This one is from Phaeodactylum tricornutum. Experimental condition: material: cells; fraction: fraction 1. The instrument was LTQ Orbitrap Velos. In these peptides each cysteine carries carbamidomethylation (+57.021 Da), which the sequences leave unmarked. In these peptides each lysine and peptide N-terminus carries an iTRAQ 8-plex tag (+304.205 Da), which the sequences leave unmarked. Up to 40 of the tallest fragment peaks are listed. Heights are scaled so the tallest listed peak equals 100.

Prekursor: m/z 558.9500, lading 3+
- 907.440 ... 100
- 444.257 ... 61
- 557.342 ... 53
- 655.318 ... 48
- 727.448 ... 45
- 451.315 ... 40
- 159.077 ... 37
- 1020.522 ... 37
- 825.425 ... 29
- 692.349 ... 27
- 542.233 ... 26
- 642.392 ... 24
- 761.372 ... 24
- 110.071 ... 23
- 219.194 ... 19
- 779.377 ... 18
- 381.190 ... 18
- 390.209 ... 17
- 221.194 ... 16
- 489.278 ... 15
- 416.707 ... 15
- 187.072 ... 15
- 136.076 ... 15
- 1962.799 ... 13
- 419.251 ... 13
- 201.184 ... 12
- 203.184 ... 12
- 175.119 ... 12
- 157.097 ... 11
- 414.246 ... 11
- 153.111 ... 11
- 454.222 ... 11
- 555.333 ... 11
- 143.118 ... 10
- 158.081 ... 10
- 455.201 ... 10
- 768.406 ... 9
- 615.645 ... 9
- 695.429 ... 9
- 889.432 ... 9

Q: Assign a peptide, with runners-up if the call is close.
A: NGTDSAGLISS(ph)LR, high

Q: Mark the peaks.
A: 159.08 [int. GT], 175.12 [y1+], 419.25 [b1+], 444.26 [y4-H3PO4+], 455.20 [y3+], 542.23 [y4+], 557.34 [y5-H3PO4+], 655.32 [y5+], 692.35 [b4+], 727.45 [y7-H3PO4+], 761.37 [b5-H2O+], 768.41 [y6+], 779.38 [b5+], 825.43 [y7+], 889.43 [b7-H2O+], 907.44 [b7+], 1020.52 [b8+]

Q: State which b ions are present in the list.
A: b1, b4, b5, b7 and b8.